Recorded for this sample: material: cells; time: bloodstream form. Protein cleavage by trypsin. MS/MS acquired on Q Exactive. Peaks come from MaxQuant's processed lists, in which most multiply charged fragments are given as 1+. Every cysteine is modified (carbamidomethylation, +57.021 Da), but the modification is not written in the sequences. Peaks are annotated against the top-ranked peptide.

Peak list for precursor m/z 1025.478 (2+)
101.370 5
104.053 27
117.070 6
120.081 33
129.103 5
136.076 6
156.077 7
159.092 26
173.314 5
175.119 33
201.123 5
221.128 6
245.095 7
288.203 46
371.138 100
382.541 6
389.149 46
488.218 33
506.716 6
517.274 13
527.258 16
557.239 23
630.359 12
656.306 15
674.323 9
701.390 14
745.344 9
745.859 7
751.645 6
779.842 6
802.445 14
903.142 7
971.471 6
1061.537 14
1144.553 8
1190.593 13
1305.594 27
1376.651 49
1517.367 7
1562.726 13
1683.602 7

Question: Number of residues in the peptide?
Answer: Its length is 19 residues.

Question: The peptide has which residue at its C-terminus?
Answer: It is arginine (R).

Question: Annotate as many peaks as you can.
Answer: 104.05: imm. M, 175.12: y1, 201.12: int(VT), 245.10: b2, 288.20: y2, 371.14: b4-H2O, 389.15: b4, 488.22: b5, 517.27: y4, 557.24: b6-H2O, 630.36: y5, 656.31: b7-H2O, 674.32: b7, 701.39: y6, 745.34: b8, 802.45: y7, 1061.54: y9, 1190.59: y10, 1305.59: y11, 1376.65: y12, 1562.73: y14

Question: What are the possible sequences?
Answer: (ac)-AMSGVSVADECVTALNDLR (99%)

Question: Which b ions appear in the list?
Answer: b2, b4, b5, b7 and b8.

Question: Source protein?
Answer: Cofilin/actin depolymerizing factor, putative (Tb03.5L5.210, Q580V7), residues 2 to 20.